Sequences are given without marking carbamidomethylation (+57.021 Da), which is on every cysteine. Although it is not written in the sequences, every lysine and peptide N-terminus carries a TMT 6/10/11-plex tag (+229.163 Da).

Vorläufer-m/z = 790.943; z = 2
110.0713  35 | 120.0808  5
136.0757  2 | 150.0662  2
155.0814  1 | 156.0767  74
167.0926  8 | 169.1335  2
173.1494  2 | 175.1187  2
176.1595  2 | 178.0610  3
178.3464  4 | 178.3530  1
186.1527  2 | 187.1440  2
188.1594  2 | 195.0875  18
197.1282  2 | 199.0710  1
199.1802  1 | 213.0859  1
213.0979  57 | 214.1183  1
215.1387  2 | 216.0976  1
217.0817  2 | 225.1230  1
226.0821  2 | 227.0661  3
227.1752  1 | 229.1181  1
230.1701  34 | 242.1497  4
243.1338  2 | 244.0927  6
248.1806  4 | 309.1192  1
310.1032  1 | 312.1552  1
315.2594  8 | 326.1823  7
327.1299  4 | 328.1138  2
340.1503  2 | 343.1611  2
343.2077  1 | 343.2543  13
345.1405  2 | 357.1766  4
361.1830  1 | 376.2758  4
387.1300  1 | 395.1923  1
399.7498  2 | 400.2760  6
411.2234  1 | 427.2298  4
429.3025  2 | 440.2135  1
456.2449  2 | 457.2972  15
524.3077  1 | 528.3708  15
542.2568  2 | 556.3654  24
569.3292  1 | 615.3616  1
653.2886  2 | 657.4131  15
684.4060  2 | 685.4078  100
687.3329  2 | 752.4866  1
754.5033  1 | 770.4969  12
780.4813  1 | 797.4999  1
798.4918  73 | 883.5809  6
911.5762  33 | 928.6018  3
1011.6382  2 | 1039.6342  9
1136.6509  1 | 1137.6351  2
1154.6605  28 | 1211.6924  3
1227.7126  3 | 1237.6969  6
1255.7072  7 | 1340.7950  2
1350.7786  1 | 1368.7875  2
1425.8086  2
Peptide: LGGVELLQDTLGH 99%
PTMs: only the fixed ones; Formula: C67[13C]4H118N17[15N]O22; Cleavages seen: 12 of 12; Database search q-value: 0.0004; Protein match: Zinc fingers and homeoboxes protein 2 (ZHX2, Q9Y6X8); Protein positions: 229-241; Neutral mass: 1579.871 Da
Peak labels:
110.0713  H immonium
156.0767  y1
187.1440  internal TL-CO
195.0875  y2-H2O
197.1282  internal TL-H2O
199.0710  internal DT-H2O
199.1802  internal LL-CO
213.0979  y2
214.1183  internal GGV
215.1387  internal TL
216.0976  internal QD-CO
217.0817  internal DT
225.1230  internal EL-H2O
227.1752  internal LL
229.1181  internal VE
230.1701  tag ion
242.1497  internal LQ
243.1338  internal EL
244.0927  internal QD
315.2594  a1
326.1823  y3
327.1299  internal QDT-H2O
343.1611  internal GGVE
343.2543  b1
345.1405  internal QDT
357.1766  internal LQD
400.2760  b2
427.2298  y4
429.3025  a3
457.2972  b3
528.3708  a4
542.2568  y5
556.3654  b4
653.2886  y6-NH3
657.4131  a5
685.4078  b5
770.4969  a6
780.4813  b6-H2O
798.4918  b6
883.5809  a7
911.5762  b7
1011.6382  a8
1039.6342  b8
1136.6509  b9-H2O
1137.6351  b9-NH3
1154.6605  b9
1227.7126  a10
1237.6969  b10-H2O
1255.7072  b10
1340.7950  a11
1350.7786  b11-H2O
1368.7875  b11
1425.8086  b12

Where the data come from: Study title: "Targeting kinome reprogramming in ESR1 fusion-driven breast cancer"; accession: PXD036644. The study covers Homo sapiens and Mus musculus. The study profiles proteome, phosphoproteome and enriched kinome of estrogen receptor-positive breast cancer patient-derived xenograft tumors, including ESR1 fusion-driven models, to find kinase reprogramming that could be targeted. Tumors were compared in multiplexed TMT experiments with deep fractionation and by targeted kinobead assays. Sample conditions: material: patient-derived xenograft tumor; clinical group: ER-positive breast cancer; fraction: 04. Protease used: trypsin. The instrument in this experiment was LTQ Orbitrap; ions were fragmented by HCD.